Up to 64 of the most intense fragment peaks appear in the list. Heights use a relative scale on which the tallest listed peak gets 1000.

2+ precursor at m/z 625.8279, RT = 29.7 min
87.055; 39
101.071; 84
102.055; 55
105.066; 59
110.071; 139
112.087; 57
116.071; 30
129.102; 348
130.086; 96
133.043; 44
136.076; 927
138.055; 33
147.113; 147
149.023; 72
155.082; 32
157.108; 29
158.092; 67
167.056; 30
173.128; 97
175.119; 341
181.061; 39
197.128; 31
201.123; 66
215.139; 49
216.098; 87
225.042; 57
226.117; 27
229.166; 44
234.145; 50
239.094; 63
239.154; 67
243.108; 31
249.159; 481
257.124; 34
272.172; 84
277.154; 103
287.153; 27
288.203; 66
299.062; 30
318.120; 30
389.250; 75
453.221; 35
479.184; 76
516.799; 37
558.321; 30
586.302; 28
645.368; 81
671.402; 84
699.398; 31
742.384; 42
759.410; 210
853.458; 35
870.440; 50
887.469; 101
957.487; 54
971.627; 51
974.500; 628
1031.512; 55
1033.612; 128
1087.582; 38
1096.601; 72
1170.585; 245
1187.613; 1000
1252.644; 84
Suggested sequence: YLSQNQQTIR (confidence 99%)
Theoretical neutral mass: 1249.6415 Da
Precursor mass error: -0.2 ppm
Bonds covered: 8 of 9
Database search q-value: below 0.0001
Protein's organism: Schistosoma mansoni
Labelled peaks:
87.055; 39 "N immonium"
101.071; 84 "Q immonium"
102.055; 55 "?"
105.066; 59 "?"
110.071; 139 "?"
112.087; 57 "R-NH3 immonium"
116.071; 30 "?"
129.102; 348 "?"
130.086; 96 "?"
133.043; 44 "?"
136.076; 927 "Y immonium"
138.055; 33 "?"
147.113; 147 "?"
149.023; 72 "?"
155.082; 32 "?"
157.108; 29 "y1-H2O"
158.092; 67 "y1-NH3"
167.056; 30 "?"
173.128; 97 "int LS-CO"
175.119; 341 "y1"
181.061; 39 "?"
197.128; 31 "int TI-H2O"
201.123; 66 "int LS"
215.139; 49 "int TI"
216.098; 87 "int SQ"
225.042; 57 "?"
226.117; 27 "?"
229.166; 44 "?"
234.145; 50 "?"
239.094; 63 "?"
239.154; 67 "?"
243.108; 31 "int QN"
249.159; 481 "a2"
257.124; 34 "int QQ"
272.172; 84 "?"
277.154; 103 "b2"
287.153; 27 "?"
288.203; 66 "y2"
299.062; 30 "?"
318.120; 30 "?"
389.250; 75 "y3"
453.221; 35 "?"
479.184; 76 "?"
516.799; 37 "?"
558.321; 30 "?"
586.302; 28 "?"
645.368; 81 "y5"
671.402; 84 "?"
699.398; 31 "?"
742.384; 42 "y6-NH3"
759.410; 210 "y6"
853.458; 35 "?"
870.440; 50 "y7-NH3"
887.469; 101 "y7"
957.487; 54 "?"
971.627; 51 "?"
974.500; 628 "y8"
1031.512; 55 "?"
1033.612; 128 "?"
1087.582; 38 "y9"
1096.601; 72 "?"
1170.585; 245 "?"
1187.613; 1000 "?"
1252.644; 84 "?"

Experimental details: This one is from Schistosoma mansoni. The sample: material: male posterior third (back end); time: adult, 45 days after mouse infection; sex: male. Proteolysis: trypsin.